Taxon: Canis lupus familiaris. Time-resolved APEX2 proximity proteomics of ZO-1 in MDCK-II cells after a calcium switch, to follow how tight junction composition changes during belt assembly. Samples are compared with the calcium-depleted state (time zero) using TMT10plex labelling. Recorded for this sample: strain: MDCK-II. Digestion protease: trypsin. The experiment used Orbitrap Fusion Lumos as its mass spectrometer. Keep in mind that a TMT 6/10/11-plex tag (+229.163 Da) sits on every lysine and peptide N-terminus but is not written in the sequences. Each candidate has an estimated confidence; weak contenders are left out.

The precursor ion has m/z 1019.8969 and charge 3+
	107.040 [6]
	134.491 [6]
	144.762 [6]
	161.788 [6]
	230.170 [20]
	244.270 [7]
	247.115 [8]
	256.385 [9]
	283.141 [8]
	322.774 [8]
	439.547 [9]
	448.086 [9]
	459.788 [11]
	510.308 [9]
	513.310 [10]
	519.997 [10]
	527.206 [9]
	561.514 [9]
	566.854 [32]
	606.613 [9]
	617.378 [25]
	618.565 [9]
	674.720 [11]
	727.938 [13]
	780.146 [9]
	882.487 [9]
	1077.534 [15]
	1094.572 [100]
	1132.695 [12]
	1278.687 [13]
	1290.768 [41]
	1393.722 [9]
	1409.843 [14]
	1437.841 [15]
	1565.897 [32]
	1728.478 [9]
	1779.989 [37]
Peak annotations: 513.310 [y4] | 1094.572 [y10] | 1278.687 [y12 +AI] | 1393.722 [y13 +D] | 459.788 [b4++] | 510.308 [b5++ +T] | 1132.695 [b6 +I] | 566.854 [b6++] | 617.378 [b7++ +T] | 1290.768 [b8 +G] | 1437.841 [b9 +F] | 1565.897 [b10 +Q] | 1779.989 [b12 +VD] | 1409.843 [a9] | 283.141 [int(PAN)] | 230.170 [cleaved tag]
What it could be:
- TKTETITGFQVDAIPANGQNPIQR 0.90
Modified residues: only the fixed ones
Bond coverage: 11 of 23
Order taken from the database: T1-E4, A13-I14, P15-N20, P21-R24